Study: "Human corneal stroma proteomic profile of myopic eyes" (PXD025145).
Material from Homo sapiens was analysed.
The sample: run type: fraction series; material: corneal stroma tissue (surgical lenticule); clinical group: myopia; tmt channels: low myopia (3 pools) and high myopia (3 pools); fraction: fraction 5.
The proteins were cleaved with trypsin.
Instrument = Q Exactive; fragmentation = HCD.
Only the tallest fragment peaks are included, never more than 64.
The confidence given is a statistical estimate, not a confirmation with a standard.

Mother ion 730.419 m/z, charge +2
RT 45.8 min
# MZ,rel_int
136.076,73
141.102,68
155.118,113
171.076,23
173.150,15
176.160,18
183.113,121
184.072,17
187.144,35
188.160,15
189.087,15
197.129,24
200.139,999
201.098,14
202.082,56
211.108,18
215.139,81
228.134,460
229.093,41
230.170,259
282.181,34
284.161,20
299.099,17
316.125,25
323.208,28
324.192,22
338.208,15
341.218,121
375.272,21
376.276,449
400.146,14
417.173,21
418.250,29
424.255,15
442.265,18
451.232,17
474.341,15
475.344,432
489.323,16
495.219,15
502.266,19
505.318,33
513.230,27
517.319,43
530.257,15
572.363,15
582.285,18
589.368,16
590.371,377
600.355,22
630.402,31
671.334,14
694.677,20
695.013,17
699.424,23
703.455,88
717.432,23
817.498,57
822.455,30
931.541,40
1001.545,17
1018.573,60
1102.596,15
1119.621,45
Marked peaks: y1 +K(+229.16) 376.276, y2 +V 475.344, y3 +D 590.371, y4 +I 703.455, y5 +N 817.498, y6 +N 931.541, y7 +S 1018.573, y8 +T 1119.621, b2 +NI 228.134, b3 +L 341.218, b4 +T 442.265, y3-H2O 572.363, y7-NH3 1001.545, y8-NH3 1102.596, b2-NH3 211.108, b3-H2O 323.208, b3-NH3 324.192, b4-H2O 424.255, a2 200.139, int TS-H2O 171.076, int SN-H2O 184.072, int LT-CO 187.144, int TS 189.087, int LT-H2O 197.129, int NN-CO 201.098, int SN 202.082, int LT 215.139, int NN 229.093, int SNN 316.125, int TSNN 417.173, intact tag 230.170
ID: NILTSNNIDVK(+229.16) (confidence 99%)
Mods: a TMT 6/10/11-plex tag on K11; Cleavages seen: 9 of 10; Protein: Apolipoprotein D (APOD, P05090); Residues: 165-175; Species: Homo sapiens; Observed mass: 1458.823 Da; Order not fixed by the main ion series: N1-I2